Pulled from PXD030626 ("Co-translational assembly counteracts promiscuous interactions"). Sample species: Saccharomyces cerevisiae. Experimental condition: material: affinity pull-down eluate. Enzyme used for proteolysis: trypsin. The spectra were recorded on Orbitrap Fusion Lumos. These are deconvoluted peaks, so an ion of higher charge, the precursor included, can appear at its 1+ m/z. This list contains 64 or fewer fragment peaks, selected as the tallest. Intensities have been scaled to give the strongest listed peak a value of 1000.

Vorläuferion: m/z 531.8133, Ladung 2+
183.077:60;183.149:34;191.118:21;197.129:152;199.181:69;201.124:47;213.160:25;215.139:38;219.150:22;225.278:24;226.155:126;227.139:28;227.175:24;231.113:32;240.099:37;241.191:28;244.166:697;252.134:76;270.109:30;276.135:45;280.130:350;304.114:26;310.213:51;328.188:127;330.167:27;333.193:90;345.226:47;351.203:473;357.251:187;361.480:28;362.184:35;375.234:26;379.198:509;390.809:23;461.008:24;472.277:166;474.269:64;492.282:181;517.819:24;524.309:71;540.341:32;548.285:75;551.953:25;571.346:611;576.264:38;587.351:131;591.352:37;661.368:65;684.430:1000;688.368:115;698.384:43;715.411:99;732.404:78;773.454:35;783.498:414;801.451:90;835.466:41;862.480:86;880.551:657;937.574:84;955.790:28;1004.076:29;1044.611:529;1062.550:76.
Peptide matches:
  (-17.03)-QIGPIVIDPK [0.60]
  (-17.03)-QIGIPVIDPK [0.15]
Neutral mass: 1061.612 Da
Fragment assignments (first sequence): 244.17 is y2; 472.28 is y4; 571.35 is y5; 684.43 is y6; 379.20 is b4; 492.28 is b5; 591.35 is b6; 226.16 is y2-H2O; 227.14 is y2-NH3; 474.27 is b5-H2O; 801.45 is b8-H2O; 197.13 is a2; 351.20 is a4; 213.16 is int. IV; 310.21 is int. PIV; 328.19 is int. VID